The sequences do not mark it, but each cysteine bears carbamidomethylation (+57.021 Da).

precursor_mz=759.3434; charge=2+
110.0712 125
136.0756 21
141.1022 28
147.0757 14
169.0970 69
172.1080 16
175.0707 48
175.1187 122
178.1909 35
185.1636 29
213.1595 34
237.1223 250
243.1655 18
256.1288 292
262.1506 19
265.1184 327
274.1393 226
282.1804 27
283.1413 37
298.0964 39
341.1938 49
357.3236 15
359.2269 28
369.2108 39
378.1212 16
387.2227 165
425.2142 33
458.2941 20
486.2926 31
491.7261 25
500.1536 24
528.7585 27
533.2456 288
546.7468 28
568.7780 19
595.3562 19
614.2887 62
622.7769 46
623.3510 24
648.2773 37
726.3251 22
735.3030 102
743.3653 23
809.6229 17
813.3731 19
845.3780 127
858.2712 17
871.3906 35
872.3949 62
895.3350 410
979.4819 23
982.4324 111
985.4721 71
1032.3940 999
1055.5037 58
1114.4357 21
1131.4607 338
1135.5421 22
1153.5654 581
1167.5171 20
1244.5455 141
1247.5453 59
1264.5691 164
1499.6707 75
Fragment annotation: y1 (175.1187), y4 (533.2456), y5 (648.2773), y6 (735.3030), y7 (895.3350), y8 (1032.3940), y9 (1131.4607), y10 (1244.5455), y10++ (622.7769), b2 (175.0707), b3 (274.1393), b4 (387.2227), b5 (486.2926), b6 (623.3510), y9-NH3 (1114.4357), b3-H2O (256.1288), b4-H2O (369.2108), a2 (147.0757), a4 (359.2269), a5 (458.2941), a6 (595.3562), internal-VL-CO (185.1636), internal-VL (213.1595), internal-HC (298.0964), internal-HCSD (500.1536), Imm-H (110.0712)
Likeliest peptide: SSVLVHCSDGWDR - 0.99
PTMs: only the fixed ones
Calculated monoisotopic mass: 1516.6729 Da
Share of listed intensity explained: 58%
Backbone bonds with an ion: 9 of 12

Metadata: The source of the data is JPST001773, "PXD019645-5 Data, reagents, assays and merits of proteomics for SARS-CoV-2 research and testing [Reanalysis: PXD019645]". Protein digestion was performed with trypsin. MS instrument: Orbitrap Fusion Lumos.